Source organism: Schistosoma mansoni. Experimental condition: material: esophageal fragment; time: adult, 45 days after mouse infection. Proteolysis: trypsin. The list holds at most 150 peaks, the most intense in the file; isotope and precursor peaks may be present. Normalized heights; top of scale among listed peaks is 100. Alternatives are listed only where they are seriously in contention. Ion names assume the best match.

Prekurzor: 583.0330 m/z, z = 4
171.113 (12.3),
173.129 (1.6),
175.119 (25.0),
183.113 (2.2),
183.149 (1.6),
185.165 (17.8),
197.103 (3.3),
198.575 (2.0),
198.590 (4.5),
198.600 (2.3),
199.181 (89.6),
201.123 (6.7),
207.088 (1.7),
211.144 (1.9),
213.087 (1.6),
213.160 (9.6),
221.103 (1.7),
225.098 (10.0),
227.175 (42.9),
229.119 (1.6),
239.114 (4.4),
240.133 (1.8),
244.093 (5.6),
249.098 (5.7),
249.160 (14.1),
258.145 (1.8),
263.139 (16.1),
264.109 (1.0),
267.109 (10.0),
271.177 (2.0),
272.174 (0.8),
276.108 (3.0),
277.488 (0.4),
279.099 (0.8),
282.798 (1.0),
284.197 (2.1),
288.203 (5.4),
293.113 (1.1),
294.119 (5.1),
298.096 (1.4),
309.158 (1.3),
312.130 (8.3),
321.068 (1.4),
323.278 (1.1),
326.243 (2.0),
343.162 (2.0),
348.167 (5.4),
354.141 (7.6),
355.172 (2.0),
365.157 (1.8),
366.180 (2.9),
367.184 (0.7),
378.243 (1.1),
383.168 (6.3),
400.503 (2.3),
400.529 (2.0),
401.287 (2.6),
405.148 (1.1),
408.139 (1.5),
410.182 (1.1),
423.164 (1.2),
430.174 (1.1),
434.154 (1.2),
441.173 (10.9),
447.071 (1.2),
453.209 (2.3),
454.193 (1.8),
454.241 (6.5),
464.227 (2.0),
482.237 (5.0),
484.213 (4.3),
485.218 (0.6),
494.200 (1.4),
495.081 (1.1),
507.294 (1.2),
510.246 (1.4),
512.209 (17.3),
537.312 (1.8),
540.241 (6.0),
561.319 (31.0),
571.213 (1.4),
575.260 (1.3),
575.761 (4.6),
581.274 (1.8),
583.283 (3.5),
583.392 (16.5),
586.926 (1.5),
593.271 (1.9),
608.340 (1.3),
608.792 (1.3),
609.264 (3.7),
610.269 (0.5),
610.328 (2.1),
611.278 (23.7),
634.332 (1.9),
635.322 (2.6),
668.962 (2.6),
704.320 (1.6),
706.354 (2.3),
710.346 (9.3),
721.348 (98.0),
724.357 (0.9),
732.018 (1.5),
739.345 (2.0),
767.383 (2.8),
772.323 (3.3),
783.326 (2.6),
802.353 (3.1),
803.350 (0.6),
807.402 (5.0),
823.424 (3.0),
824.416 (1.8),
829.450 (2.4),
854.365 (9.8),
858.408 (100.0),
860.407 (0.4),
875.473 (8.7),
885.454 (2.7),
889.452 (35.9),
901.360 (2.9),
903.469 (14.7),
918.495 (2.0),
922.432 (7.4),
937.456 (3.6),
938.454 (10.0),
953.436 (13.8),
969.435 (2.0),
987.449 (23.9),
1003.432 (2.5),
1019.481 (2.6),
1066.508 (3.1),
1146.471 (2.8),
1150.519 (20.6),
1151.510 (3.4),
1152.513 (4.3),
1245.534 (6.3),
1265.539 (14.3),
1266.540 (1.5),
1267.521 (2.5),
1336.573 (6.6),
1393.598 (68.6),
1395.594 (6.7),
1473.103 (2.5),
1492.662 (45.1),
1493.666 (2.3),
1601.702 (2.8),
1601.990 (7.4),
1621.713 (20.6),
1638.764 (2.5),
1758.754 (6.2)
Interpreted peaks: y(1) +R = 175.119; y(2) +L = 288.203; y(3) +L = 401.287; y(4) +C[+57.0215] = 561.319; y(5) +C[+57.0215] = 721.348; y(6) +H = 858.408; y(7) +E = 987.449; y(8) +Y = 1150.519; y(8) 2+ = 575.761; y(9) +D = 1265.539; y(10) +A = 1336.573; y(11) +G = 1393.598; y(12) +V = 1492.662; y(13) +E = 1621.713; y(14) +H = 1758.754; y(14) 3+ = 586.926; y(19) 3+ = 739.345; b(2) +IL = 227.175; b(3) +V = 326.243; y(2)-NH3 = 271.177; y(5)-NH3 = 704.320; y(7)-H2O = 969.435; y(13)-H2O 2+ = 802.353; a(2) = 199.181; int. VA = 171.113; int. LV-CO = 185.165; int. SH-CO = 197.103; int. EV-CO = 201.123; int. SH-H2O = 207.088; int. LV = 213.160; int. SH = 225.098; int. EV = 229.119; int. HE-CO = 239.114; int. VAS-H2O = 240.133; int. GAD = 244.093; int. HE-H2O = 249.098; int. VAS = 258.145; int. HE = 267.109; int. DY = 279.099; int. LVA = 284.197; int. YE = 293.113; int. SSH-H2O = 294.119; int. HC[+57.0215] = 298.096; int. SSH = 312.130; int. C[+57.0215]C[+57.0215] = 321.068; int. VGAD = 343.162; int. HEV-H2O = 348.167; int. SHE = 354.141; int. HEV = 366.180; int. ASSH = 383.168; int. DYE = 408.139; int. YEH = 430.174; int. C[+57.0215]C[+57.0215]L = 434.154; int. SSHE = 441.173; int. SHEV = 453.209; int. HC[+57.0215]C[+57.0215]L = 571.213; int. HEV isotope = 367.184; y(9) isotope = 1266.540; y(12) isotope = 1493.666
Best match: ILVASSHEVGADYEHC[+57.0215]C[+57.0215]LLR
Confidence: almost certain
Formula: C99H157N29O32S2 | Calculated mass: 2328.0991 Da | Precursor mass error: +1.6 ppm | Matched intensity: 67% | Cleavages seen: 17 of 19 | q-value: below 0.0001 | Protein: Spectrin beta chain (A0A3Q0KNV9) | Protein's organism: Schistosoma mansoni | Measured neutral mass: 2328.103 Da | Order taken from the database: A4-S6